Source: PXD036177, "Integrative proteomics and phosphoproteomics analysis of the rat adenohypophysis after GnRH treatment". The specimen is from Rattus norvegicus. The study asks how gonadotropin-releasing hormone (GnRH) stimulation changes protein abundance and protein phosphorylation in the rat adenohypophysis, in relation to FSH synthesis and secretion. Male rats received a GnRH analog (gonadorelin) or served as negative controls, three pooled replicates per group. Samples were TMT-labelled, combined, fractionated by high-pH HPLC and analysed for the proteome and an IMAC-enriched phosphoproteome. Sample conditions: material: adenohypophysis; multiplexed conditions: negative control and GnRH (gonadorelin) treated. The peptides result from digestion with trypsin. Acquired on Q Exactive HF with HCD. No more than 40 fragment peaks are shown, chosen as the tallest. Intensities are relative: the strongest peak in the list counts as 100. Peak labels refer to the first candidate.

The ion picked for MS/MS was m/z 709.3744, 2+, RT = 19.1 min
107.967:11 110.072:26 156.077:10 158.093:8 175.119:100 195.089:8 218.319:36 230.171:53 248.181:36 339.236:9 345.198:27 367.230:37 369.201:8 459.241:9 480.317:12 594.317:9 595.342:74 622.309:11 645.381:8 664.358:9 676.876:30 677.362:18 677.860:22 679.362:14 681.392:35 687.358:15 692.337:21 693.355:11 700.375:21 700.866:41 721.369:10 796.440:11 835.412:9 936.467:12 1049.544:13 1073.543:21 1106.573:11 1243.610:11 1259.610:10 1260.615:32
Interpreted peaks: 175.119 -> y1, 369.201 -> y3, 796.440 -> y7, 1073.543 -> y9, 345.198 -> b1, 459.241 -> b2, 622.309 -> b3, 721.369 -> b4, 835.412 -> b5, 936.467 -> b6, 1049.544 -> b7, 1106.573 -> b8, 1243.610 -> b9, 158.093 -> y1-NH3, 679.362 -> y6-H2O, 594.317 -> a3, 700.375 -> p-H2O++, 700.866 -> p-NH3++, 195.089 -> internal-GH, 110.072 -> immonium H, 230.171 -> intact tag
Match: [TMT6plex]-DNYVNTIGHR
Estimated confidence: 0.99
Not ruled out: none in contention
Molecular formula: C58[13C]4H97N18[15N]O19 | Theoretical neutral mass: 1416.7313 Da | Mass error: +2.1 ppm | Explained intensity: 50% | Backbone bonds with an ion: 9 of 9 | Protein's organism: Rattus norvegicus | Observed mass: 1416.734 Da | Order not shown by the fragments: none